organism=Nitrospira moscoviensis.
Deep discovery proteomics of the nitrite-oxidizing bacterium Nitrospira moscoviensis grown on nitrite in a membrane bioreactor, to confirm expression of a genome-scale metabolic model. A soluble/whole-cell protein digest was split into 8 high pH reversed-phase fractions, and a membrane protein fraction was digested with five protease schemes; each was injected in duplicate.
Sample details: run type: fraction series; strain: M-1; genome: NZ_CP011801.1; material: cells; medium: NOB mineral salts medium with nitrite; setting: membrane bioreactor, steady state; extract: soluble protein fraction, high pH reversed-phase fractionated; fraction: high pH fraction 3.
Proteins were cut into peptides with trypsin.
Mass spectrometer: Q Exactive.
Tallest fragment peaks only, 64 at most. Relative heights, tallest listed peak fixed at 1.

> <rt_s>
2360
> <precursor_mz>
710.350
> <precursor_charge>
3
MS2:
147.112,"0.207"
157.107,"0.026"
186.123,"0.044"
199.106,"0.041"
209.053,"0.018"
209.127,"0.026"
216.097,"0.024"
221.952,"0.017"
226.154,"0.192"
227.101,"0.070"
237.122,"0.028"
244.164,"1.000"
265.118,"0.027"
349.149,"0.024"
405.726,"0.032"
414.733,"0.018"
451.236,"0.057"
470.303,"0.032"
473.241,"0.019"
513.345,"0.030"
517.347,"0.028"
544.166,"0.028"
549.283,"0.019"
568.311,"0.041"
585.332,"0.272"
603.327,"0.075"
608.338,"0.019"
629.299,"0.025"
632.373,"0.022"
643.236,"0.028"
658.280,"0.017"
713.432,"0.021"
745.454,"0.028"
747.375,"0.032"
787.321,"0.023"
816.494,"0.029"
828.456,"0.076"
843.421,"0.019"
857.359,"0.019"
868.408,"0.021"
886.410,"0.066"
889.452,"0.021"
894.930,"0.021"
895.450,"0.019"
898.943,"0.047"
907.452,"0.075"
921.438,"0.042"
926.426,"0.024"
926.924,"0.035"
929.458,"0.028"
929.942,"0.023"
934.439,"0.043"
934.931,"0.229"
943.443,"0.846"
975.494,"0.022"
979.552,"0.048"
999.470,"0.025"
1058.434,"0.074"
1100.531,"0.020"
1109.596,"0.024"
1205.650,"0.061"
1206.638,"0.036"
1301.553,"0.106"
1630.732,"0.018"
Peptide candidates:
1. RVTIDKDNSTIVEGYGDPK + a sodium ion in place of a proton (+21.982 Da) (site open) [strong]
Protein match: Chaperonin GroEL (groEL, A0A0K2G9S5) | Residues: 321-339 | Species: Nitrospira moscoviensis | Observed mass: 2128.028 Da
Identified fragments:
m/z 244.16: y2
m/z 943.44: b17^2+
m/z 585.33: b5
m/z 934.93: b17-NH3^2+
m/z 147.11: y1
m/z 226.15: y2-H2O
m/z 828.46: b7
m/z 934.44: b17-H2O^2+
m/z 568.31: b5-NH3
m/z 470.30: b4
m/z 747.38: b13^2+
m/z 405.73: b7-H2O^2+
m/z 999.47: y9
m/z 787.32: y7
m/z 713.43: b6
m/z 1100.53: y10
m/z 414.73: b7^2+
m/z 209.05: internal E[Cation:Na]G